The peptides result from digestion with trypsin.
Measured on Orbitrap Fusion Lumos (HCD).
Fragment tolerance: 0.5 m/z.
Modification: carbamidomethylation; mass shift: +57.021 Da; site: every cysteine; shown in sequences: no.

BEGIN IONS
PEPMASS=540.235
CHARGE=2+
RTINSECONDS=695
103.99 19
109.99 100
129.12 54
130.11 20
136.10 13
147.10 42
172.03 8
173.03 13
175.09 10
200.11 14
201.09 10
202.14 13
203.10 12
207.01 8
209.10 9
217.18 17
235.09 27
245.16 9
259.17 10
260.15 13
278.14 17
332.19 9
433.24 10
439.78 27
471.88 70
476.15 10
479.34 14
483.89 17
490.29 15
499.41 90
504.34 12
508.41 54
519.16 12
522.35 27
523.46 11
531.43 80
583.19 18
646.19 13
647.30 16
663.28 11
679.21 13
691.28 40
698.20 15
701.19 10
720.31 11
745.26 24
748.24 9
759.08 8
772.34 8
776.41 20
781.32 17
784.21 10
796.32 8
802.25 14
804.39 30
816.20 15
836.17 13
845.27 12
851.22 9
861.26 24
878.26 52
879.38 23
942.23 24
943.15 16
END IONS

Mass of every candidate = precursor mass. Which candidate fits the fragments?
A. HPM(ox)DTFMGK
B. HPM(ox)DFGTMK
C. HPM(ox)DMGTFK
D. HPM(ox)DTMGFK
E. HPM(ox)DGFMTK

B, namely HPM(ox)DFGTMK. Ion matches (b and y): 8 for A, 10 for B, 7 for C, 7 for D and 8 for E.

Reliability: 0.99
Peak annotations: 147.10 -> y1 | 278.14 -> y2 | 583.19 -> y5 | 698.20 -> y6 | 845.27 -> y7 | 471.88 -> y8^2 | 235.09 -> b2 | 701.19 -> b6 | 802.25 -> b7 | 129.12 -> y1-H2O | 260.15 -> y2-H2O | 217.18 -> b2-H2O | 784.21 -> b7-H2O | 207.01 -> a2 | 531.43 -> parent-H2O^2 | 103.99 -> imm M